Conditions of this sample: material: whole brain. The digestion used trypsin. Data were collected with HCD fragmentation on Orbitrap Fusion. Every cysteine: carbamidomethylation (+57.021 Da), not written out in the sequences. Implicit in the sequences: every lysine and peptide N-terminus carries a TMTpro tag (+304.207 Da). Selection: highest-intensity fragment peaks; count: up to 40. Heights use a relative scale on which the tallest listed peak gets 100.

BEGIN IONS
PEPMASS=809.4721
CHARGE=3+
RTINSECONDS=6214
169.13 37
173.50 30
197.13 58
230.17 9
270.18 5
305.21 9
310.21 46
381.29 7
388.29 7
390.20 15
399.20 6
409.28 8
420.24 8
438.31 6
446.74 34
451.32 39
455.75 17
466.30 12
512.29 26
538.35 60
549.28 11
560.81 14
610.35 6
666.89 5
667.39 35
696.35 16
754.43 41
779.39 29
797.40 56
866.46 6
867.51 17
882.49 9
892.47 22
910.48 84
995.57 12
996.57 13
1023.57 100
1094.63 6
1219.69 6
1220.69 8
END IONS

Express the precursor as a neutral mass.
That works out to 2425.394 Da: (m/z − 1.00728) × 3.

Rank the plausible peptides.
1) DEFTIIPVLVGALSESK | firm

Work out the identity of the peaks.
PV-CO internal 169.13
PV internal 197.13
LVG internal 270.18
cleaved tag 305.21
IPV internal 310.21
PVLV internal 409.28
b1 420.24
y1 451.32
PVLVG internal 466.30
y2 538.35
b2 549.28
y3 667.39
b3 696.35
y4 754.43
b4-H2O 779.39
b4 797.40
y5 867.51
a5 882.49
b5-H2O 892.47
b5 910.48
y7 995.57
y7+i 996.57
b6 1023.57
y8 1094.63
b8 1219.69
b8+i 1220.69

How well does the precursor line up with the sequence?
The error is -0.8 ppm relative to the theoretical m/z of 809.4728.

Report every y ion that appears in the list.
y1, y2, y3, y4, y5, y7 and y8.

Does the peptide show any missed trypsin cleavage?
Count: 0.

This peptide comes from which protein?
Protein MEMO1 (Memo1, Q4QQR9), residues 149 to 165; number of other genes with the same peptide: 1.